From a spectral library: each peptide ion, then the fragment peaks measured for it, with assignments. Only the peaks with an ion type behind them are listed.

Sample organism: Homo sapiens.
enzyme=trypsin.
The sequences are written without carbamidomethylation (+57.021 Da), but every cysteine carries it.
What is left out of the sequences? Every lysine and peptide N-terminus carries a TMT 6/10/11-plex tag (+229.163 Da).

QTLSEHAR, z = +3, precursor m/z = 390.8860
459.276	1.000 "b2"
110.072	0.696 "imm(H)"
599.290	0.616 "y5"
175.119	0.487 "y1"
383.215	0.443 "y3"
230.170	0.397 "tag ion"
246.156	0.385 "y2"
441.266	0.270 "b2-H2O"
431.282	0.252 "a2"
330.234	0.209 "a1"
512.257	0.181 "y4"
192.111	0.168 "y3++"
354.141	0.156 "int(SEH)"
572.360	0.147 "b3"
209.103	0.146 "int(HA)"
366.188	0.127 "y3-NH3"
102.055	0.121 "imm(E)"
249.098	0.118 "int(EH-H2O)"
659.393	0.117 "b4"
158.092	0.088 "y1-NH3"
641.382	0.086 "b4-H2O"
336.130	0.082 "int(SEH-H2O)"
494.247	0.077 "y4-H2O"
267.109	0.077 "int(EH)"
581.280	0.075 "y5-H2O"
544.365	0.071 "a3"
582.262	0.069 "y5-NH3"
348.178	0.056 "y6-NH3++"
112.087	0.055 "imm(R-NH3)"
712.372	0.051 "y6"
181.108	0.051 "int(HA-CO)"
425.177	0.049 "int(SEHA)"
189.087	0.048 "int(SE-CO)"
247.627	0.047 "y4-H2O++"
554.352	0.043 "b3-H2O"
788.435	0.042 "b5"
320.137	0.034 "int(EHA-H2O)"
300.150	0.032 "y5++"
338.146	0.031 "int(EHA)"
760.443	0.031 "a5"
813.423	0.031 "y7"
157.108	0.024 "y1-H2O"
631.398	0.022 "a4"
770.425	0.018 "b5-H2O"
217.082	0.016 "int(SE)"
101.071	0.015 "imm(Q)"
Match probability: 0.99